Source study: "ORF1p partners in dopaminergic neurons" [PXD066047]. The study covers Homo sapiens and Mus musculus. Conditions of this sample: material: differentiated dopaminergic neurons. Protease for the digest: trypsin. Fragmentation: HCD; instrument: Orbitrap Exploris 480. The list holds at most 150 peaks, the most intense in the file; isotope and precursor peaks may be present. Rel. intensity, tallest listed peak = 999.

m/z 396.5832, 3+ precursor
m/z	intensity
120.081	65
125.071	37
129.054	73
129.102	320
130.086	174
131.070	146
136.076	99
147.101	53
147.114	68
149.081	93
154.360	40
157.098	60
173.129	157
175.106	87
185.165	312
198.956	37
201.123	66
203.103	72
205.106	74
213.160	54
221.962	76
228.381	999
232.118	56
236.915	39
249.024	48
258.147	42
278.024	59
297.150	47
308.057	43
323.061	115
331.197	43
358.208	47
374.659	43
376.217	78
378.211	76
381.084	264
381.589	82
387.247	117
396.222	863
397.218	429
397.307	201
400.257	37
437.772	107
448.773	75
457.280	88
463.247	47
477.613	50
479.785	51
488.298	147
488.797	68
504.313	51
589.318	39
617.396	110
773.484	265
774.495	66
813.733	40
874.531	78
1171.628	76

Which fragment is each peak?
147.114 (y_1 +K) | 376.217 (y_3 +QT) | 504.313 (y_4 +K) | 617.396 (y_5 +L) | 773.484 (y_7 +GV) | 387.247 (y_7^2+) | 874.531 (y_8 +T) | 437.772 (y_8^2+) | 488.298 (y_9^2+ +T) | 213.160 (b_2 +LV) | 129.102 (y_1-H2O) | 130.086 (y_1-NH3) | 358.208 (y_3-H2O) | 479.785 (y_9-NH3^2+) | 185.165 (a_2) | 258.147 (internal-TGV) | 488.797 (y_9^2+ 13C)

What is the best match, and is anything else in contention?
* LVTTGVLKQTK, secure

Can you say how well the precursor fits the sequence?
Theoretical m/z = 396.5835, thus error = -0.6 ppm.

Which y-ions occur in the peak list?
y1, y3, y4, y5, y7, y8 and y9.

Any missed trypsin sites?
1 in total, after K8.